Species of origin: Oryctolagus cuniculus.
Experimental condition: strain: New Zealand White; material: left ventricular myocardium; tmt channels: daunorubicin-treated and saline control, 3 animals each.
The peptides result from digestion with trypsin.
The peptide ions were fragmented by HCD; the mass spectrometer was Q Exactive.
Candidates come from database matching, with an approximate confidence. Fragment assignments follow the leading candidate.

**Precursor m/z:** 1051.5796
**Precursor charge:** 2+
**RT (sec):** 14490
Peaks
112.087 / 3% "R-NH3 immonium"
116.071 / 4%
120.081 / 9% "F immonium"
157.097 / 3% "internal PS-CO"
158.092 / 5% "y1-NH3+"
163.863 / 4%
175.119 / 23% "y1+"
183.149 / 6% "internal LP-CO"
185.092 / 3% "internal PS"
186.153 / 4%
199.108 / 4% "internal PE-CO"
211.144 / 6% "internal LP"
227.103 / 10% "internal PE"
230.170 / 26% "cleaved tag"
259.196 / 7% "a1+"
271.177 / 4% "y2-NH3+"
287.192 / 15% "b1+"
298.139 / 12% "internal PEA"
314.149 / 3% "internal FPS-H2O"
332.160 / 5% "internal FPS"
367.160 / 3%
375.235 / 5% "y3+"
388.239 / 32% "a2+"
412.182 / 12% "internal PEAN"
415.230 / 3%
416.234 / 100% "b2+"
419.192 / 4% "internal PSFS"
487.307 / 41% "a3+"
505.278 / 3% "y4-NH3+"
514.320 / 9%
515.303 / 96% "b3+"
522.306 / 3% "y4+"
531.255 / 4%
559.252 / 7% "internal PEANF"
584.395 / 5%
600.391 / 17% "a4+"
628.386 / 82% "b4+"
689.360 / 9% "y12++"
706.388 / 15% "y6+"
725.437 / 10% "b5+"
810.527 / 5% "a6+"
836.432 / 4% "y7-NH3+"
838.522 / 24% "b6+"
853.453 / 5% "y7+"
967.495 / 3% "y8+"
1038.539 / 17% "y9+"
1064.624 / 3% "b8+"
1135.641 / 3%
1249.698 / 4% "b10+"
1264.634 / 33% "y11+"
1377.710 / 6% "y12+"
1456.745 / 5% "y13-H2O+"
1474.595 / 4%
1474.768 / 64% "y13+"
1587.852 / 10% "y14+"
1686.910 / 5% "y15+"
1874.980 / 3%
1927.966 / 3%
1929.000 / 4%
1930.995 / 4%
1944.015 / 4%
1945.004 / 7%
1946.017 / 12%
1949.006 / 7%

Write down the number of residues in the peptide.
Its length is 17 residues.

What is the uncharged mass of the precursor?
2101.145 Da [(m/z − 1.00728) × 2].

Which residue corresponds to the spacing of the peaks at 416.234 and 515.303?
Difference 99.069, in line with valine (V) (residue mass 99.068).

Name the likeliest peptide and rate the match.
[+229.1629]-GEVLPLPEANFPSFSLR - 99%

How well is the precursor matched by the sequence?
Calculation gives m/z 1051.5778, hence an error of +1.7 ppm.